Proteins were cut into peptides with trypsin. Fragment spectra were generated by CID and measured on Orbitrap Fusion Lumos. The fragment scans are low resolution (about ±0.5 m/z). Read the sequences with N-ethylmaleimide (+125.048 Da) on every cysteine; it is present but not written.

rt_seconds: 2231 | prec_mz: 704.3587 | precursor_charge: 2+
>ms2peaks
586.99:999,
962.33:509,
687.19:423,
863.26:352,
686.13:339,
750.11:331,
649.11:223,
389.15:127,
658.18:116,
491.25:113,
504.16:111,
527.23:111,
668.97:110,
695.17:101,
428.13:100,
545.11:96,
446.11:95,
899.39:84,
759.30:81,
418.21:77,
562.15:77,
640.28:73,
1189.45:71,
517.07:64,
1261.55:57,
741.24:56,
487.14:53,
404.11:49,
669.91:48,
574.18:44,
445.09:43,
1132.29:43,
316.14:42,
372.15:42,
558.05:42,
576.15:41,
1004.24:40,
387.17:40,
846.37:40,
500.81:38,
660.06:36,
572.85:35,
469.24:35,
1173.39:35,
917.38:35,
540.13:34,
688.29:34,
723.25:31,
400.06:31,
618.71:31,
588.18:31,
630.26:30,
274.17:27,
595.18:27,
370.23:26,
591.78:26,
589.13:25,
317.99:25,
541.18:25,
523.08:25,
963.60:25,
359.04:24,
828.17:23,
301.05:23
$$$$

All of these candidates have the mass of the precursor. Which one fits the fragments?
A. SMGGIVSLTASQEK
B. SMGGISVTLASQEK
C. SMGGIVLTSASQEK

SMGGIVLTSASQEK, candidate C. How many b and y ions does each candidate match? 15 for A, 13 for B and 18 for C.

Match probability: 0.99
Matched peaks:
404.11,y3
491.25,y4
562.15,y5
649.11,y6
750.11,y7
863.26,y8
962.33,y9
1189.45,y12
595.18,y12 2+
446.11,b5
545.11,b6
658.18,b7
759.30,b8
846.37,b9
917.38,b10
1004.24,b11
1261.55,b13
428.13,b5-H2O
527.23,b6-H2O
640.28,b7-H2O
741.24,b8-H2O
899.39,b10-H2O
517.07,a6
695.17,precursor-H2O 2+